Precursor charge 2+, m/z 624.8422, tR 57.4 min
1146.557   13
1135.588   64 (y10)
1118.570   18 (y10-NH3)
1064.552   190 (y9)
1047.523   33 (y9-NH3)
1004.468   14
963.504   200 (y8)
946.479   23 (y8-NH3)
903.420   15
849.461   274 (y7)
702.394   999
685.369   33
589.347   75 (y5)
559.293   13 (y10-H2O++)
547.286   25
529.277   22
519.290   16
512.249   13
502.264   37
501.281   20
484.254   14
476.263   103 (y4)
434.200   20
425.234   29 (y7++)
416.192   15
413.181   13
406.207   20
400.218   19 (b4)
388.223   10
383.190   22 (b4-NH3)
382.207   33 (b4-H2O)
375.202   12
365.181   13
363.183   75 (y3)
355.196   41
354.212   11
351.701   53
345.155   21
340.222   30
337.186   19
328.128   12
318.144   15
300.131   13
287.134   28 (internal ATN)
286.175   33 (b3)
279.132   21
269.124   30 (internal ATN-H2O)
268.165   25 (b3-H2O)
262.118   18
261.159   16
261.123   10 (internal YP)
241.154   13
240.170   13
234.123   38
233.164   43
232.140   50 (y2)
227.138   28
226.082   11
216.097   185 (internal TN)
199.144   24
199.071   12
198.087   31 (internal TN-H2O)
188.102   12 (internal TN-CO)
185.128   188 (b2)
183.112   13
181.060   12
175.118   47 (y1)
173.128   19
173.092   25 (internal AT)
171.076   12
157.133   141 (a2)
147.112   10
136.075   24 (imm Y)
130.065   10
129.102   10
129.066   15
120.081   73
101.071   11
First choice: LATNYPIIMGR
Est. probability: 99%
Modified residues: none
Elemental formula: C56H93N15O15S
Precursor mass error: +0.2 ppm
Explained intensity: 50%
Precursor neutral mass: 1247.670 Da
Residues the ladder does not order: Y5-P6

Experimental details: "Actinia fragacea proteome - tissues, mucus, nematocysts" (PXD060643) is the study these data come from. The sample was sourced from Actinia fragacea. Recorded for this sample: material: nematocysts; extract: SDT buffer protein extract, trypsin digest. The protease used was trypsin. For these measurements the instrument was Q Exactive HF.